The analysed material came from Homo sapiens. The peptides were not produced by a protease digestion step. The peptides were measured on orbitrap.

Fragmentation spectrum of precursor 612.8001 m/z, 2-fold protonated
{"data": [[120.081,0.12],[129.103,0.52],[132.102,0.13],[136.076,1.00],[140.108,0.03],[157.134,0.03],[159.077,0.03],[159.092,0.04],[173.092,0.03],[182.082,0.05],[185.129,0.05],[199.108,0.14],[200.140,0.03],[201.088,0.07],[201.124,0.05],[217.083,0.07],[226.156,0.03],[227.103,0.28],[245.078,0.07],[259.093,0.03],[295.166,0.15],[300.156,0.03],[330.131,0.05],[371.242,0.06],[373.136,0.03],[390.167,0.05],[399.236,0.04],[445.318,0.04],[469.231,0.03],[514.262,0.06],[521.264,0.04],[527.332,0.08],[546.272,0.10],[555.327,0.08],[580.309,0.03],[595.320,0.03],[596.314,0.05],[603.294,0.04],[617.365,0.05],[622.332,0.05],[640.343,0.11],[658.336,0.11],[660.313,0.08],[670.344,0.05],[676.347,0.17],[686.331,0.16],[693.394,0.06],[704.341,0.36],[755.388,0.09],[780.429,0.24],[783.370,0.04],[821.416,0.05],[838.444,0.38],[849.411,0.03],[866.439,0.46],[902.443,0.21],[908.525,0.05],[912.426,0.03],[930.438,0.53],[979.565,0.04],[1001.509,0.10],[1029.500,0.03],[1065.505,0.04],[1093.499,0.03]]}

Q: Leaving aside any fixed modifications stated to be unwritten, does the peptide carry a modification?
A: Yes. To report: oxidation on M4.

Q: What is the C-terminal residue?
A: Leucine or isoleucine, i.e. L/I.

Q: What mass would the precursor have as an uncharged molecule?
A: Multiplying (m/z − 1.00728) by 2 gives a neutral mass of 1223.586 Da.

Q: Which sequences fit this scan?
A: REIM[+15.9949]GTPEYL (near certain, 99%)

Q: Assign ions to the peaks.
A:
- y1, 132.10
- Y immonium, 136.08
- y2, 295.17
- a3, 371.24
- int(PEY), 390.17
- b3, 399.24
- y4, 521.26
- b4, 546.27
- b5, 603.29
- b6-CH4SO, 640.34
- a6, 676.35
- b6-H2O, 686.33
- b6, 704.34
- b8-CH4SO, 866.44
- a8, 902.44
- b8-H2O, 912.43
- b8, 930.44
- b9-CH4SO, 1029.50
- a9, 1065.51
- b9, 1093.50

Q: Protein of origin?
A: Serine/threonine-protein kinase 17B (STK17B, O94768), residues 193 to 202.